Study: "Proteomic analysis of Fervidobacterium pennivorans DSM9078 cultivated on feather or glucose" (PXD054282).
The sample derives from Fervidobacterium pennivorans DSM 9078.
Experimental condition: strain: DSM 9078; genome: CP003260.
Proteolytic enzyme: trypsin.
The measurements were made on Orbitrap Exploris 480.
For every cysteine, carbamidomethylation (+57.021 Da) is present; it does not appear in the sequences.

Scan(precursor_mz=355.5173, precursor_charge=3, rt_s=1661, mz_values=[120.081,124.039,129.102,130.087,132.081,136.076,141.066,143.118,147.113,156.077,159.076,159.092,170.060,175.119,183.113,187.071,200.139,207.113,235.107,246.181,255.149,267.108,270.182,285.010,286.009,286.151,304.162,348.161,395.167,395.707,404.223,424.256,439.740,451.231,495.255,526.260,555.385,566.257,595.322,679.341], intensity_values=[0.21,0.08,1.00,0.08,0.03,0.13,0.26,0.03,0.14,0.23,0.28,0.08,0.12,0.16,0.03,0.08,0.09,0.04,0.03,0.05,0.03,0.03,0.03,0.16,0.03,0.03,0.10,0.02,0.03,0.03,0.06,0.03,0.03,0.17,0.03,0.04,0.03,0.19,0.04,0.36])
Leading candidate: GEAKLDFER (prob. 99%)
Modified residues: none
Theoretical neutral mass: 1063.5298 Da
Precursor error: +0.2 ppm
Share of listed intensity explained: 37%
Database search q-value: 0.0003
Source protein: Fructose-1,6-bisphosphate aldolase, class II (Ferpe_0489, H9UAT4)
Precursor neutral mass: 1063.530 Da
Residues the ladder does not order: G1-E2
Labelled peaks:
- 120.081: Imm-F
- 159.076: a_2
- 175.119: y_1
- 187.071: b_2
- 286.151: y_2-18
- 304.162: y_2
- 395.707: y_6-17^2
- 404.223: y_6^2
- 439.740: y_7^2
- 451.231: y_3
- 495.255: y_8-18^2
- 566.257: y_4
- 679.341: y_5